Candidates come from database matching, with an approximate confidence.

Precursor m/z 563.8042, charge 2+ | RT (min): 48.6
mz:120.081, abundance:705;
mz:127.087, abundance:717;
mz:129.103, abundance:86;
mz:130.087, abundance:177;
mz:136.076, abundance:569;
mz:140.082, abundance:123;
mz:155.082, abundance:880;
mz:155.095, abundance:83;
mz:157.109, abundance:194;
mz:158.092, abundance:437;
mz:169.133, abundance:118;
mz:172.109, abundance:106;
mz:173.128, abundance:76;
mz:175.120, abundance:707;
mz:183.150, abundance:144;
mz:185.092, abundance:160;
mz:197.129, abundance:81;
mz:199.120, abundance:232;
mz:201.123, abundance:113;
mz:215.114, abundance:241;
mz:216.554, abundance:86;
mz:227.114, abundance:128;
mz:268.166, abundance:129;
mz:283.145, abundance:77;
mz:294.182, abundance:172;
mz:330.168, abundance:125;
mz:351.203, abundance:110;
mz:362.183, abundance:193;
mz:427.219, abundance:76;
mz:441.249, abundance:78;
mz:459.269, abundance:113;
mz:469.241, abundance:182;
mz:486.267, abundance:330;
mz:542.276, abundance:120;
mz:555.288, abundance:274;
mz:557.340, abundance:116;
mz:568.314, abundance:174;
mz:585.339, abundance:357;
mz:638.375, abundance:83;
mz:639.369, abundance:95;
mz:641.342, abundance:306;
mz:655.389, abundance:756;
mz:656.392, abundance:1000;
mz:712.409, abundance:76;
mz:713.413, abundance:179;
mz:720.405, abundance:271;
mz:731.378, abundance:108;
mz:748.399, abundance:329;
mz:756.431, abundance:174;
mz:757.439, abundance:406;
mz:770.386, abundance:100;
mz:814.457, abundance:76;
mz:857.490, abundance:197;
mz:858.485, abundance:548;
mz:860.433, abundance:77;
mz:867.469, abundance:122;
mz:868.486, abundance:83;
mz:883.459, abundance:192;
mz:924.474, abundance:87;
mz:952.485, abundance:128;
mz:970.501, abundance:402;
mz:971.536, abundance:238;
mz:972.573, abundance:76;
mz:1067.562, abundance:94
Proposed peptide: RSLEVYFGR - secure, 99%
Modifications: none; Calculated monoisotopic mass: 1125.5931 Da; Error: +0.7 ppm; Matched intensity: 45%; Backbone bonds with an ion: 7 of 8; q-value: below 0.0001; Taxon: Proteus mirabilis
Fragment assignments: [(175.120, "y1"), (120.081, "Imm-F"), (136.076, "Imm-Y"), (158.092, "y1-NH3"), (970.501, "y8"), (585.339, "b5"), (486.267, "b4"), (748.399, "b6"), (641.342, "y5"), (555.288, "precursor-NH3²⁺"), (720.405, "a6"), (215.114, "y2-NH3"), (157.109, "y1-H2O"), (362.183, "y3-NH3"), (883.459, "y7"), (469.241, "b4-NH3"), (568.314, "b5-NH3"), (227.114, "b2-NH3"), (952.485, "b8"), (330.168, "int(SLE)"), (542.276, "y4"), (557.340, "a5"), (731.378, "b6-NH3"), (770.386, "y6")]
Probable second peptide in the scan: GPLTTPVGGGIR, 2+, precursor 562.82. Ions: b2 155.082, b3 268.166, y5 459.269, y7 655.389, y9 857.490

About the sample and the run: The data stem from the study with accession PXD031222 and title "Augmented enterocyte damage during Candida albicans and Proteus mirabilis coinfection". Organisms in this study: Candida albicans and Proteus mirabilis HI4320. Experimental condition: strain: HI4320; medium: KBM cell culture medium; treatment: none (unconditioned medium); time: 5 h. Peptides were produced with trypsin as the protease. Acquired on Q Exactive HF.